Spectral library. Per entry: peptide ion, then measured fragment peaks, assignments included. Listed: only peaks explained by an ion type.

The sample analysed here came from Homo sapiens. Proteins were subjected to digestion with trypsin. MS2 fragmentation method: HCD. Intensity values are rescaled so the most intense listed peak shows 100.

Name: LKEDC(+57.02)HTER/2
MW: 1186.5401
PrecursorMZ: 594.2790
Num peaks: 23
110.071 9 imm. H
112.087 8 imm. R-NH3
158.093 8 y1-NH3
175.119 44 y1
225.161 3 b2-NH3
242.186 19 b2
304.162 6 y2
371.230 10 b3
373.175 3 internal KED
405.212 10 y3
464.686 3 y7-H2O²⁺
473.689 9 y7²⁺
528.730 3 y8-H2O²⁺
537.735 51 y8²⁺
542.268 6 y4
585.273 11 precursor-H2O²⁺
585.774 12 precursor-H2O²⁺ iso1
702.299 31 y5
783.346 3 b6
817.326 38 y6
929.350 7 y7-NH3
946.369 100 y7
1074.464 3 y8
Confidence: confident, 99%

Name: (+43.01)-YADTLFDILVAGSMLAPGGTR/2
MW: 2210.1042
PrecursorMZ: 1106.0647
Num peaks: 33
120.081 44 imm. F
136.076 30 imm. Y
175.119 21 y1
185.129 5 internal LA
197.129 5 internal TL-H2O
201.124 13 internal DI-CO
207.077 5 b1
215.139 5 internal TL
228.135 13 internal VAG
229.119 10 internal DI
278.115 5 b2
341.220 5 internal LVAG
476.176 31 b4-H2O
487.264 100 y5
494.188 28 b4
541.263 4 y6-NH3
558.299 44 y6
589.261 52 b5-H2O
607.268 35 b5
671.379 13 y7
754.342 15 b6
802.423 6 y8
869.363 18 b7
889.459 24 y9
946.481 62 y10
982.449 28 b8
1017.512 39 y11
1095.532 16 b9
1116.589 25 y12
1194.599 6 b10
1229.681 22 y13
1265.639 5 b11
1457.753 6 y15
Confidence: confident, 99%